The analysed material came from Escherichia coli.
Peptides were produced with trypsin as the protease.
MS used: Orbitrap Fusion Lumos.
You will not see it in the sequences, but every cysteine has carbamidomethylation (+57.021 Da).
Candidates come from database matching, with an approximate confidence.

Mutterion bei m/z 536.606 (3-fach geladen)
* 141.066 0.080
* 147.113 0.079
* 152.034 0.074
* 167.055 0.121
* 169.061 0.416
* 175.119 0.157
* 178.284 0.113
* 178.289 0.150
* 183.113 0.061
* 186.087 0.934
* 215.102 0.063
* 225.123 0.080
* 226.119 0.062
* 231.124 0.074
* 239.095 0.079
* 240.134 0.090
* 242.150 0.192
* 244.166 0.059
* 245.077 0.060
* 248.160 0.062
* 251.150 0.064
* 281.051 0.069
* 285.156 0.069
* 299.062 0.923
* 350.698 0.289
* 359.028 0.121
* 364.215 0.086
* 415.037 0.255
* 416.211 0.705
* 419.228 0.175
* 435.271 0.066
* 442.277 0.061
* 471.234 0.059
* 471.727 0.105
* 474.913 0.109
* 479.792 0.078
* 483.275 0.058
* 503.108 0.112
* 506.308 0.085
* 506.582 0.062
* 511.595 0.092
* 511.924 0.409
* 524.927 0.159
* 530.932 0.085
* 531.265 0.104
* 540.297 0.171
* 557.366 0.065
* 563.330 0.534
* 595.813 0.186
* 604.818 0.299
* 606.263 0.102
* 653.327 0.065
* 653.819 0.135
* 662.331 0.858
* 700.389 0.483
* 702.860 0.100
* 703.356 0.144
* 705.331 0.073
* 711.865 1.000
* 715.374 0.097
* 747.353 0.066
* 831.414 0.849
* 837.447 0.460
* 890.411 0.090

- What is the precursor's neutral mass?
  The value is 1606.796 Da, the product of (m/z − 1.00728) and 3.

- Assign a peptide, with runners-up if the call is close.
  GQVDENKHHGALFR
Assignment confidence: almost certain, 99%

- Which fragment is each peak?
  b2-NH3 = 169.061; y1 = 175.119; b2 = 186.087; internal VD = 215.102; internal GAL = 242.150; internal DE = 245.077; b3 = 285.156; y6++ = 350.698; y7++ = 419.228; y3 = 435.271; y12+++ = 474.913; y8++ = 483.275; y4 = 506.308; precursor-NH3+++ = 530.932; precursor-NH3+++ 13C = 531.265; y9++ = 540.297; y5 = 563.330; y10-H2O++ = 595.813; y10++ = 604.818; y11-H2O++ = 653.327; y11-NH3++ = 653.819; y11++ = 662.331; y6 = 700.389; y12-H2O++ = 702.860; y12-NH3++ = 703.356; y12++ = 711.865; y7 = 837.447; b8-H2O = 890.411